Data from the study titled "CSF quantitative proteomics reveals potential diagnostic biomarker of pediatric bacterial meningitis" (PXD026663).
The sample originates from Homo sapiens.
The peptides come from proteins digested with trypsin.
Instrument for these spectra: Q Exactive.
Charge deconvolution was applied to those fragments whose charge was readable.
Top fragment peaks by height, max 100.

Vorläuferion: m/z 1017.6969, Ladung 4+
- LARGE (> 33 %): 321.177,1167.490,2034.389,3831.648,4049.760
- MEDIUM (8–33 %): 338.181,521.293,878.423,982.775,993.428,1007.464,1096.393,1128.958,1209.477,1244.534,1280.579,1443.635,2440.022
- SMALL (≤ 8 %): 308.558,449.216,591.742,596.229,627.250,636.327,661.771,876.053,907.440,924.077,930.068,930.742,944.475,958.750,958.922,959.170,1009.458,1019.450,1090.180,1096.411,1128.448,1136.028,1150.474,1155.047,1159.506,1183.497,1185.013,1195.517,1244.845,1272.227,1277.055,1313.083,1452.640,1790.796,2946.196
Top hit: VHTEC(+57.02)C(+57.02)HGDLLEC(+57.02)ADDRADLAK(+58.01)YIC(+57.02)ENQDSISSK (35%); or other (65%)
Precursor neutral mass: 4066.758 Da
Annotation: [(321.177, "y3"), (338.181, "b3"), (449.216, "b4-18"), (521.293, "y5"), (596.229, "b10-18^2"), (627.250, "b5"), (636.327, "y6"), (878.423, "y8"), (907.440, "y15^2"), (930.068, "b23^3"), (1007.464, "y9"), (1096.393, "b9"), (1136.028, "y19^2"), (1150.474, "y10-17"), (1167.490, "y10"), (1185.013, "y20-17^2"), (1209.477, "b10"), (1280.579, "y11"), (1313.083, "b22^2"), (1443.635, "y12"), (2034.389, "p^2"), (3831.648, "y32")]